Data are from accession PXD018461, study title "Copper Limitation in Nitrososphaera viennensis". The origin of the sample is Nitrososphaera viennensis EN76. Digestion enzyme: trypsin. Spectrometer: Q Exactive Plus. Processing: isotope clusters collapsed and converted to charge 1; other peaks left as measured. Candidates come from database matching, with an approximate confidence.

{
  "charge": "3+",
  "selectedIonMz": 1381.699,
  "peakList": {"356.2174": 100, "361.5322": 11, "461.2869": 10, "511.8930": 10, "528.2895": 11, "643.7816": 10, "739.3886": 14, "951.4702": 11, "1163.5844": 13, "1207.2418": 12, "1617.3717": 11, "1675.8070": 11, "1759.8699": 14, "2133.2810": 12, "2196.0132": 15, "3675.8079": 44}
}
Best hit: ILEIGTGSAAAATFFASIVKPEGHVYSFDVNPDFMEIAK [0.60]
Observed mass: 4142.075 Da
Identified fragments: y10 at 1163.5844, b3 at 356.2174